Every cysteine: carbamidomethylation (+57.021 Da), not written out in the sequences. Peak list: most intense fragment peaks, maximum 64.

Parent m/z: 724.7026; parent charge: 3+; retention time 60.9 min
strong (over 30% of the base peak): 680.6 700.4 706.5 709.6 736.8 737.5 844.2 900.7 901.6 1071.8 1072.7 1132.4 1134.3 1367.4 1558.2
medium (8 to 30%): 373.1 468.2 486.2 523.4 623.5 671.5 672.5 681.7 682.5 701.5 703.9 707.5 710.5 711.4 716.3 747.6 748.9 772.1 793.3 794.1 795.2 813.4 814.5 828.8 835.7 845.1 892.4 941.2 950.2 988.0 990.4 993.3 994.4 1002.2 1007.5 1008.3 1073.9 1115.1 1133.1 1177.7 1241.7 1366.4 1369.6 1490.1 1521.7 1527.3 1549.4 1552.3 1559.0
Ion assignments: 623.5 -> y10++ | 680.6 -> y11++ | 736.8 -> y12++ | 793.3 -> y13++ | 844.2 -> y14++ | 900.7 -> y15++ | 950.2 -> y16++ | 1007.5 -> y17++ | 373.1 -> b4 | 486.2 -> b5 | 700.4 -> b7 | 813.4 -> b8 | 772.1 -> b14++ | 671.5 -> y11-H2O++ | 941.2 -> y16-H2O++ | 468.2 -> b5-H2O | 682.5 -> b7-H2O | 523.4 -> y8++ or y13-H2O+++ | 701.5 -> b7 isotope
First choice: GTDVITLLNTVHYDSDQFK(+6)
Posterior probability: 99%
Alternatives: none found
Molecular formula: C90[13C]6H148N24O33 | Calculated mass: 2171.0842 Da | Precursor error: +0.8 ppm | Matched intensity: 35% | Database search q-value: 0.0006 | Source protein: Cytochrome P450 2F2 (Cyp2f2, P33267) | Taxon: Mus musculus | Neutral mass: 2171.086 Da | Order not shown by the fragments: G1-T2, T10-D14, S15-K19

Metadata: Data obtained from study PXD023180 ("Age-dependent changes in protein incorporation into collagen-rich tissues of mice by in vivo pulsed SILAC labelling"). Sample origin: Mus musculus. Sample conditions: treatment: pulsed SILAC heavy lysine diet. Protease: trypsin. The technique used to fragment the peptides was CID. The fragment scans are low resolution (about ±0.5 m/z).